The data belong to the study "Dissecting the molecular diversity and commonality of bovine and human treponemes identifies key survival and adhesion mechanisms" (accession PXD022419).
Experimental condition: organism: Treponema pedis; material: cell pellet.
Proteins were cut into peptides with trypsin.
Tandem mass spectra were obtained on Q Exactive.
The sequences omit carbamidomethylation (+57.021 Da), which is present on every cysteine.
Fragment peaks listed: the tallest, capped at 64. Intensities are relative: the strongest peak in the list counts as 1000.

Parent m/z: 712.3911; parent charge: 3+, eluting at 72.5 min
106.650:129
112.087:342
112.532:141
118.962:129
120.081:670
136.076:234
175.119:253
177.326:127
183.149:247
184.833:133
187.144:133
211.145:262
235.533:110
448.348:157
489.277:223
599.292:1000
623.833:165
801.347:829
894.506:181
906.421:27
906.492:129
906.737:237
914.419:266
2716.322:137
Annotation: 175.119 = y1 +R | 599.292 = y4 +YFN | 801.347 = y6 +SD | 914.419 = y7 +L | 211.145 = b2 +LP | 894.506 = b8 | 183.149 = a2 | 112.087 = immonium R-NH3 | 120.081 = immonium F | 136.076 = immonium Y
Match: LPLIGRDEITLLSDYFNR (fairly confident)
Molecular formula: C97H155N25O29 | Theoretical neutral mass: 2134.1423 Da | Precursor error: +4.3 ppm | Share of listed intensity explained: 68% | Bond coverage: 6 of 17 | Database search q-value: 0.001 | Precursor neutral mass: 2134.151 Da | Stretches of unproven order: L1-P2, L3-E8, I9-L11, S13-D14, Y15-N17